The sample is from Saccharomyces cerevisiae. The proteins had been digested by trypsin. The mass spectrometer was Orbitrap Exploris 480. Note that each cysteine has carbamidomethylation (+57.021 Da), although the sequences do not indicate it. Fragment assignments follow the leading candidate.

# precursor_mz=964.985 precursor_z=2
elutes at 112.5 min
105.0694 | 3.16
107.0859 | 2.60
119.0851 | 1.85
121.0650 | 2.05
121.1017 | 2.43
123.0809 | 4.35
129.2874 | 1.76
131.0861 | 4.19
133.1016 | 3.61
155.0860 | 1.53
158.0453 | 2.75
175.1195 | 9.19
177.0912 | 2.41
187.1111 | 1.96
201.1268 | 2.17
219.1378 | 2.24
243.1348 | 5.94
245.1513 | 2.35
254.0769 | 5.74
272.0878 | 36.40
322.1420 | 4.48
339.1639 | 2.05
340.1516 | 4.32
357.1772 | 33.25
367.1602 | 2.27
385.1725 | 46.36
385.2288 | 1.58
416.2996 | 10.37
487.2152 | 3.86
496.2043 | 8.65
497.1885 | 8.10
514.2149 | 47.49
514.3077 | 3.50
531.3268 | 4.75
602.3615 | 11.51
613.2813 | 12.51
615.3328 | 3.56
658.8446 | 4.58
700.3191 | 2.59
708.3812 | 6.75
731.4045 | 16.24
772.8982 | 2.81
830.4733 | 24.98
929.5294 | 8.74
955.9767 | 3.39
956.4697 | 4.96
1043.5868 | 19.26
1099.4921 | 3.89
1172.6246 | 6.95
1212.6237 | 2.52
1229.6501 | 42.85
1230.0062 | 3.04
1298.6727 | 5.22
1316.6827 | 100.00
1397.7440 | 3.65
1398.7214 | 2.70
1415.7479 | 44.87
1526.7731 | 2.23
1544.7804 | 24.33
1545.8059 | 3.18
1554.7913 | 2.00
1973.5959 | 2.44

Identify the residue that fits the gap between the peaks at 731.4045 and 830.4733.
Between the peaks lies a gap of 99.0688, matching valine (V), for which the residue mass is 99.0684.

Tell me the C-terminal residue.
R, that is, arginine.

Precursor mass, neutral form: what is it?
1927.955 Da, where the mass equals 2 times (m/z − 1.00728).

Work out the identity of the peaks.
{"y1 +R": 175.1195, "y3 +LK": 416.2996, "y4 +D": 531.3268, "y5 +A": 602.3615, "y6 +E": 731.4045, "y7 +V": 830.4733, "y9 +NV": 1043.5868, "y10 +E": 1172.6246, "y11 +G": 1229.6501, "y11(2+)": 615.3328, "y12 +S": 1316.6827, "y12(2+)": 658.8446, "y13 +V": 1415.7479, "y13(2+)": 708.3812, "y14 +E": 1544.7804, "y14(2+)": 772.8982, "b1 +[Formyl]-E": 158.0453, "b2 +N": 272.0878, "b3 +L": 385.1725, "b4 +E": 514.2149, "b5 +V": 613.2813, "b6 +S": 700.3191, "b10": 1099.4921, "y11-NH3": 1212.6237, "y12-H2O": 1298.6727, "y13-H2O": 1397.7440, "y13-NH3": 1398.7214, "y14-H2O": 1526.7731, "b2-H2O": 254.0769, "b3-H2O": 367.1602, "b4-H2O": 496.2043, "b4-NH3": 497.1885, "a3": 357.1772, "p-H2O(2+)": 955.9767, "p-NH3(2+)": 956.4697, "int. LE": 243.1348}

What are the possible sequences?
[Formyl]-ENLEVSGENVVEADLKR [probable]

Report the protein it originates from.
Cytochrome b-c1 complex subunit 2, mitochondrial (QCR2, P07257), residues 183 to 199.

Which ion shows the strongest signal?
m/z 1316.6827 is assigned as y12, that is, the last 12 residues (SGENVVEADLKR), charge 1+.

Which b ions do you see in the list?
b1, b2, b3, b4, b5, b6 and b10.

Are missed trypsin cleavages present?
The sequence shows 1: after K16.